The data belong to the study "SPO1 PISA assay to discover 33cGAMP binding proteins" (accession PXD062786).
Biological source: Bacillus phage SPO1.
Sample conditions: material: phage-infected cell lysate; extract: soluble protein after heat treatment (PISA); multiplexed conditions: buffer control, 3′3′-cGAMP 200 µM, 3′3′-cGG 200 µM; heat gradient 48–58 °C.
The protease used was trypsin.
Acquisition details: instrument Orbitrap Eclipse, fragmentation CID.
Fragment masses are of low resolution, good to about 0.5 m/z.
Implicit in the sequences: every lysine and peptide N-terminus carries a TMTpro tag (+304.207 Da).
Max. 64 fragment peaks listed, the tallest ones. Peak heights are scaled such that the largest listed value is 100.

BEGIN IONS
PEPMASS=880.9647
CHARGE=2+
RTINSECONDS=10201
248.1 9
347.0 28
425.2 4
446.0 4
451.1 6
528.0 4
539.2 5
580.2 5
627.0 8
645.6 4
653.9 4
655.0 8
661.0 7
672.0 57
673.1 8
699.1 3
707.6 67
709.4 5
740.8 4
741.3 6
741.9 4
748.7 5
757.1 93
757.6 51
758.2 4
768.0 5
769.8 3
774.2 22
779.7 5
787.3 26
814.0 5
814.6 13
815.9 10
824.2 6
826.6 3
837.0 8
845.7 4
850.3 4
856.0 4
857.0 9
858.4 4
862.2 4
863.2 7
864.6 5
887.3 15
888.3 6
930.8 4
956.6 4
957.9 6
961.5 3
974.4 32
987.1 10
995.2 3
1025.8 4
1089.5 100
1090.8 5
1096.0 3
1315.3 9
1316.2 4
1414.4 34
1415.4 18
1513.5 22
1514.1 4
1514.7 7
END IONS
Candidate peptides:
  LNELLSDPEVVND, confident
PTMs: only the fixed ones | Formula: C70[13C]7H126N16[15N]2O28 | Calculated monoisotopic mass: 1759.9164 Da | Precursor error: -0.9 ppm | Matched intensity: 61% | Bond coverage: 8 of 12 | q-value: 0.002 | Stretches of unproven order: L1-E3, P8-E9, N12-D13
Peaks accounted for: y(2) +ND = 248.1; y(3) +V = 347.0; y(4) +V = 446.0; y(6) +PE = 672.0; y(7) +D = 787.3; y(9) +LS = 987.1; b(3) +LNE = 661.0; b(4) +L = 774.2; b(5) +L = 887.3; b(6) +S = 974.4; b(7) +D = 1089.5; b(9) +PE = 1315.3; b(10) +V = 1414.4; b(11) +V = 1513.5; y(8)-NH3 = 857.0; b(4)-NH3 = 757.1; y(6) isotope = 673.1; b(5) isotope = 888.3; b(9) isotope = 1316.2; b(10) isotope = 1415.4